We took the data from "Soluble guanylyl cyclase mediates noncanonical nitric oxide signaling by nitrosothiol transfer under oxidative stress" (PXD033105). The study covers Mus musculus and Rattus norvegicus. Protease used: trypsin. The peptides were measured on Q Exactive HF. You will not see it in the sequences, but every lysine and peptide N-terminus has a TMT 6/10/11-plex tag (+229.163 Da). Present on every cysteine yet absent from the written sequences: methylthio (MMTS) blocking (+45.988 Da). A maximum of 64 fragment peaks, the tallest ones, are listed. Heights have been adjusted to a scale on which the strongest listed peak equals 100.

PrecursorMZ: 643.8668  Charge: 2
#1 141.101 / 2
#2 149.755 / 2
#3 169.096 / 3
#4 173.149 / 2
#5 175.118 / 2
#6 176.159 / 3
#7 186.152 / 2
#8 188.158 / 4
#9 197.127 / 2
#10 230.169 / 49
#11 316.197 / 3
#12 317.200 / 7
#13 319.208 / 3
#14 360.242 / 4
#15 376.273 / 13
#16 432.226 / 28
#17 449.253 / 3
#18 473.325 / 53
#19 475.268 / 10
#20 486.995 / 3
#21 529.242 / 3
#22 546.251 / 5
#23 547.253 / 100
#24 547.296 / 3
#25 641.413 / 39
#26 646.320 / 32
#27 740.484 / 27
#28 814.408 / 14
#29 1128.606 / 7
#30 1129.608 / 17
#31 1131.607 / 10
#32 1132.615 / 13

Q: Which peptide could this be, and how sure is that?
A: SDDVPAPK, probability 0.99

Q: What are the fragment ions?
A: 376.27: y1, 473.33: y2, 641.41: y4, 740.48: y5, 317.20: b1, 432.23: b2, 547.25: b3, 646.32: b4, 814.41: b6, 529.24: b3-H2O, 141.10: internal-PA-CO, 169.10: internal-PA, 197.13: internal-VP, 230.17: intact tag